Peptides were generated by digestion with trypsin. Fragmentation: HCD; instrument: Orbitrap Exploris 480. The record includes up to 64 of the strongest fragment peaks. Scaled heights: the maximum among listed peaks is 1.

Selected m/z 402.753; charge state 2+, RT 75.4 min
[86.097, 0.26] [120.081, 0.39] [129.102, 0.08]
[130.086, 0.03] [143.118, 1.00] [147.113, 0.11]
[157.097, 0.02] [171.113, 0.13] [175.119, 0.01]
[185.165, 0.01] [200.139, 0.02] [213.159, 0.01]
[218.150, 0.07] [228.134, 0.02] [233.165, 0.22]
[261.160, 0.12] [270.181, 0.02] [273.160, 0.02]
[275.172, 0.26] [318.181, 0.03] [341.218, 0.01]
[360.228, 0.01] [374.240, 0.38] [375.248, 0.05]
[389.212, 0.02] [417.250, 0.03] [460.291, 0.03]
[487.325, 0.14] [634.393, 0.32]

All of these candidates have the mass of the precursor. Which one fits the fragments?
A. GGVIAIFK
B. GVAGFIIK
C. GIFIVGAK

Selected: C, GIFIVGAK. Matched b and y ions: 2 for A, 4 for B and 8 for C.

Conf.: 99%
What each peak is:
  143.12 a2
  120.08 imm F
  374.24 y4
  634.39 y6
  86.10 imm L/I
  275.17 y3
  233.17 internal-IF-CO
  487.33 y5
  171.11 b2
  261.16 internal-IF
  147.11 y1
  129.10 y1-H2O
  218.15 y2
  318.18 b3
  130.09 y1-NH3
  417.25 internal-FIVG
  270.18 internal-IVG
  228.13 internal-VGA
  157.10 internal-VG
  200.14 y2-H2O
  185.17 internal-IV-CO
  213.16 internal-IV
  341.22 internal-IVGA
  360.23 internal-FIV